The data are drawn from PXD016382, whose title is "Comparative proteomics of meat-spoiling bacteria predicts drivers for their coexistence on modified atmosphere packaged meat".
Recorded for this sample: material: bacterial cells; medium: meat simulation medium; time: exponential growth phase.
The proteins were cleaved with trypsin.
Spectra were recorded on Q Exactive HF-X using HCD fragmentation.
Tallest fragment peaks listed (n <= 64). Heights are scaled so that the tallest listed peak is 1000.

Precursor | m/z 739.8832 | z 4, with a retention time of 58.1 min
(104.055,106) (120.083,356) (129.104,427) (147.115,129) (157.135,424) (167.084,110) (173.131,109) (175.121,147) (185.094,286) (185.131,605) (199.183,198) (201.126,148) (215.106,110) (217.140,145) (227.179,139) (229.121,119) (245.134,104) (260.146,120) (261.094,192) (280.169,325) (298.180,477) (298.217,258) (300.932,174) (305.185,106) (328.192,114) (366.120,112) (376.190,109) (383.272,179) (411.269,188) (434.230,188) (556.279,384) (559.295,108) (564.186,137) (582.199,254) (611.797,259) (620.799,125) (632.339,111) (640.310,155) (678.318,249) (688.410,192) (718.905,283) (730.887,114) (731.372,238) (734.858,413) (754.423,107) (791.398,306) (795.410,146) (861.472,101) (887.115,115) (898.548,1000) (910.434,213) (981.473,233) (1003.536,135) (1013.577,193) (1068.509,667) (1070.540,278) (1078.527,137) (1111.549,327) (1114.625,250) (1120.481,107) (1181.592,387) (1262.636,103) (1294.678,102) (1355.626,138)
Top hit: LAIMEMKPSNFLILDEPTNHLDEGTK
Confidence: 0.90
Formula: C130H210N32O42S2 | Calculated monoisotopic mass: 2955.4722 Da | Precursor error: +10.6 ppm | Cleavages seen: 12 of 25 | Order taken from the database: L1-A2, M4-K7, P8-F11, P17-D22, G24-T25
Peak annotations: imm M = 104.055; imm F = 120.083; y(1)-H2O = 129.104; y(1) = 147.115; a(2) = 157.135; b(2) = 185.131; b(3) = 298.217; y(3) = 305.185; y(4) = 434.230; y(10)(2+) = 556.279; internal PSNFL = 559.295; y(11)-H2O(2+) = 611.797; y(11)(2+) = 620.799; y(12)(2+) = 678.318; y(13)(2+) = 734.858; y(14)(2+) = 791.398; y(23)(3+) = 887.115; y(19)(2+) = 1070.540; y(10) = 1111.549; b(11) = 1262.636; y(12) = 1355.626